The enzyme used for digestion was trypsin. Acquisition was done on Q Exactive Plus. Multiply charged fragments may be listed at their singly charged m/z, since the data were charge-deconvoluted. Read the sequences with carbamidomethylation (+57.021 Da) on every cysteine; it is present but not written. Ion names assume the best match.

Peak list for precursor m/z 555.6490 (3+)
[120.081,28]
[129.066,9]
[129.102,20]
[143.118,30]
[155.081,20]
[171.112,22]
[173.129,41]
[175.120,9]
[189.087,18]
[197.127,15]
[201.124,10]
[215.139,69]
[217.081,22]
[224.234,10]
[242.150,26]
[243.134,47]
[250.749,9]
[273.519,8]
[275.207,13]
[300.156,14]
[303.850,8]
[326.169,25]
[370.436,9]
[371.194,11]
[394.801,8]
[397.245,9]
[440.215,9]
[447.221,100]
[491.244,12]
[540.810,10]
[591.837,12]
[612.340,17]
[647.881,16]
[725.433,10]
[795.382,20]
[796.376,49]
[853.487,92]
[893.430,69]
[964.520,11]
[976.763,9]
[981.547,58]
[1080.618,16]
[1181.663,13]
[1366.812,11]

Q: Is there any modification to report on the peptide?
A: None to report.

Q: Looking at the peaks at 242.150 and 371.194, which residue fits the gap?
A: The peaks are 129.044 apart, matching glutamate (E) with residue mass 129.043.

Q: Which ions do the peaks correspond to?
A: y8 at 853.487, y9 at 981.547, b3 at 242.150, y1-H2O at 129.102, y5 at 612.340, y12(2+) at 647.881, y10 at 1080.618, internal GLE at 300.156, y11 at 1181.663, y2 at 275.207, b4 at 371.194, y9-NH3 at 964.520, y6 at 725.433, y10(2+) at 540.810, b2 at 129.066

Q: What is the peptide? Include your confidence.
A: AGLELTVQGALEHAKK
Confidence in the match: 99%
Next best: n/a

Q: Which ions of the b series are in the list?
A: b2, b3 and b4.

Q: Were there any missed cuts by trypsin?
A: Number missed: 1, directly after K15.

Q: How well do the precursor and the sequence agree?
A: Theory gives m/z 555.6492; the error is then -0.3 ppm.

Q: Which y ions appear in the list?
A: y2, y5, y6, y8, y9, y10, y11 and y12.